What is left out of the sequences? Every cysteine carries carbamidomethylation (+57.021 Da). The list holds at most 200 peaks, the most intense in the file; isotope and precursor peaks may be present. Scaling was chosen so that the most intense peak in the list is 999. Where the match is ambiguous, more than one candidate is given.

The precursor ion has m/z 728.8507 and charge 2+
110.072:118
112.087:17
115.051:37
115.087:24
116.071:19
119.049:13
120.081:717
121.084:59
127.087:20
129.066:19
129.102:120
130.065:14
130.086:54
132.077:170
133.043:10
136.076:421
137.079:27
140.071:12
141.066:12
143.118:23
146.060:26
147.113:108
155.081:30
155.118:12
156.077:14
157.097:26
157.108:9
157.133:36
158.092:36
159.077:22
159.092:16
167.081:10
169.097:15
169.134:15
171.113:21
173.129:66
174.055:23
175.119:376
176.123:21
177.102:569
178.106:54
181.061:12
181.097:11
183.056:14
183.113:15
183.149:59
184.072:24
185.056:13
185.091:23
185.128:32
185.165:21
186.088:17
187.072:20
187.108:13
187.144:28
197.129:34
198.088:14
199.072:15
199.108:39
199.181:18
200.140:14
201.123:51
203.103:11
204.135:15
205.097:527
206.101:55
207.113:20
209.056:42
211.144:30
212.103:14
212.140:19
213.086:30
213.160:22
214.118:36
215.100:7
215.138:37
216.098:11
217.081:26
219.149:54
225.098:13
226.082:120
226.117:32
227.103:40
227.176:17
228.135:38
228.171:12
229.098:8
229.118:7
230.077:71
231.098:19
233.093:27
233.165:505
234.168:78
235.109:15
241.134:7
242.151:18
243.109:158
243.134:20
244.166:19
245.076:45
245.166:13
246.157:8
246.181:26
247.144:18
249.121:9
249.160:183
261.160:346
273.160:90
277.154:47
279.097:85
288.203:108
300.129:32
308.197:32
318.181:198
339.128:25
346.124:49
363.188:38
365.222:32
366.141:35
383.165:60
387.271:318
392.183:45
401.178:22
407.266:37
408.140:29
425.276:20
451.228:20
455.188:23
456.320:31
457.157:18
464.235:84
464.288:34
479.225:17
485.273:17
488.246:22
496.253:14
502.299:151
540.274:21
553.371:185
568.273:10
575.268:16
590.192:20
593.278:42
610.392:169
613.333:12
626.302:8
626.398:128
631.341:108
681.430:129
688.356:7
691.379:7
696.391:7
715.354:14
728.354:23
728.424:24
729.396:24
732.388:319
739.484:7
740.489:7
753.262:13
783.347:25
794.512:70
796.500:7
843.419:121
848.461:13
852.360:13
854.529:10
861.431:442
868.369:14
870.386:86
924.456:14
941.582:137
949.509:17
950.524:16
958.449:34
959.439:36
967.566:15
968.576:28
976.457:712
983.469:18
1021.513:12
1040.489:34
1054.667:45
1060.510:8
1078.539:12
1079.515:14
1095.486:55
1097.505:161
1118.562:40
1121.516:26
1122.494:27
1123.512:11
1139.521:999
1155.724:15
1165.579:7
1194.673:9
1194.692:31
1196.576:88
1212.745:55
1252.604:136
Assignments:
y1 +R	175.119
y2 +L	288.203
y3 +V	387.271
y4 +D	502.299
y5 +E	631.341
y6 +T	732.388
y7 +E	861.431
y8 +D	976.457
y9 +Y	1139.521
y10 +I	1252.604
b2 +GF	205.097
b3 +I	318.181
y1-H2O	157.108
y1-NH3	158.092
y4-NH3	485.273
y5-H2O	613.333
y7-H2O	843.419
y8-H2O	958.449
y8-NH3	959.439
y9-H2O	1121.516
y9-NH3	1122.494
a2	177.102
int VL-CO	185.165
int DV-CO	187.108
int ET-CO	203.103
int ET-H2O	213.086
int VL	213.160
int DV	215.100
int DE-CO	217.081
int ET	231.098
int FI-CO	233.165
int DE	245.076
int IY-CO	249.160
int FI	261.160
int IY	277.154
int YD	279.097
int DET	346.124
int IYD	392.183
int YDE	408.140
immonium R-NH3	112.087
immonium F	120.081
immonium Y	136.076
immonium F 13C	121.084
immonium Y 13C	137.079
y1 13C	176.123
a2 13C	178.106
b2 13C	206.101
int FI-CO 13C	234.168
Peptide call: GFIYDETEDVLR
Confidence in the match: 99%
Other contenders: -
Monoisotopic mass: 1455.6882 Da
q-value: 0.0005

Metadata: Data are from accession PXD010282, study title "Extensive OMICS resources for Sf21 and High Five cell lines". Species listed for the study: Spodoptera frugiperda and Trichoplusia ni. Sample details: strain: Sf21; material: cells; extract: tryptic peptides, high pH reversed-phase prefractionated; method: MaxQuant Andromeda peak list, HCD FTMS. Proteins were subjected to digestion with trypsin. Multiply charged fragments may be listed at their singly charged m/z, since the data were charge-deconvoluted.